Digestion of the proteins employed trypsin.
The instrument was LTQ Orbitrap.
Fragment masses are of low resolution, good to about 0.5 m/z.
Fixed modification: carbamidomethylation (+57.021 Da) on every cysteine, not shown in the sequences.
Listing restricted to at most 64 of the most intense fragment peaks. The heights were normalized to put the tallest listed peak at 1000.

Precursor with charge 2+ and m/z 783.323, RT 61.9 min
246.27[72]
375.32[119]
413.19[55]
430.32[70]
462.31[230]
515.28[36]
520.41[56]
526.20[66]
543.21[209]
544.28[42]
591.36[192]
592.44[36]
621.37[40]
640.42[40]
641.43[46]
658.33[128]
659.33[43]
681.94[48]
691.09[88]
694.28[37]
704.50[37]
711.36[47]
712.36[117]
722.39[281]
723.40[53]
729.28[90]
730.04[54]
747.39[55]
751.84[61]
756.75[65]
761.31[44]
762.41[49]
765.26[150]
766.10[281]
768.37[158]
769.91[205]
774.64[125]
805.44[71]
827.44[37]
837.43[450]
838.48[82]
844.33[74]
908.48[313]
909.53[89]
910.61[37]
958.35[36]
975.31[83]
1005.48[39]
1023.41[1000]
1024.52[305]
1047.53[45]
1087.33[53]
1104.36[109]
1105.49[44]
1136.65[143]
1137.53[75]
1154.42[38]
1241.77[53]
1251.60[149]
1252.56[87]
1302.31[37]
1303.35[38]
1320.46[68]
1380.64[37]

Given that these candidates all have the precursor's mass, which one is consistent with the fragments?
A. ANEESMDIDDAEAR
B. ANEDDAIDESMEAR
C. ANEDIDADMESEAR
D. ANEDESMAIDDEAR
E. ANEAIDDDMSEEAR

ANEDIDADMESEAR, candidate C.

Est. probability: 0.99
Matched peaks: 246.27 [y2], 375.32 [y3], 413.19 [b4-NH3], 430.32 [b4], 462.31 [y4], 515.28 [a5], 526.20 [b5-NH3], 543.21 [b5], 544.28 [b5 isotope], 591.36 [y5], 592.44 [y5 isotope], 640.42 [b6-H2O], 641.43 [b6-NH3], 658.33 [b6], 659.33 [b6 isotope], 691.09 [y12 2+], 711.36 [b7-H2O], 712.36 [b7-NH3], 722.39 [y6], 723.40 [y6 isotope], 729.28 [b7], 774.64 [parent-H2O 2+], 827.44 [b8-NH3], 837.43 [y7], 838.48 [y7 isotope], 844.33 [b8], 908.48 [y8], 909.53 [y8 isotope], 958.35 [b9-NH3], 975.31 [b9], 1005.48 [y9-H2O], 1023.41 [y9], 1024.52 [y9 isotope], 1104.36 [b10], 1105.49 [b10 isotope], 1136.65 [y10], 1137.53 [y10 isotope], 1251.60 [y11], 1252.56 [y11 isotope], 1320.46 [b12], 1380.64 [y12]